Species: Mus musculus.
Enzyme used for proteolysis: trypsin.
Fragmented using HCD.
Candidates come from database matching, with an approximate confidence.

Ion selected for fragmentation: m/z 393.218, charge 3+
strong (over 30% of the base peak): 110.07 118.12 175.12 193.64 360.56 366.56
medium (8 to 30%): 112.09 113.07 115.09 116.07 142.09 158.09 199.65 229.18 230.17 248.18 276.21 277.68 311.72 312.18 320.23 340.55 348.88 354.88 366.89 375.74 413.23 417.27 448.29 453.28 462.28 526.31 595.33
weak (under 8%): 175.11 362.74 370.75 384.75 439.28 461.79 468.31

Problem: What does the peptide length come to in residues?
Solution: The peptide has 7 residues.

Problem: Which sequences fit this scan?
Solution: {"[TMT6plex]-RVS[Phospho]LTHR": 0.99}

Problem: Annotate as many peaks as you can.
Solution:
m/z 360.56: parent-98^3
m/z 175.12: y1
m/z 110.07: Imm-H
m/z 193.64: b1^2
m/z 277.68: b3-98^2
m/z 413.23: y3
m/z 230.17: cleaved tag
m/z 312.18: y2
m/z 112.09: Imm-R-17
m/z 158.09: y1-17
m/z 526.31: y4
m/z 453.28: b6-98^2
m/z 595.33: y5-98
m/z 384.75: b5-98^2
m/z 468.31: b2-17

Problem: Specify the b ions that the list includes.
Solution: b1.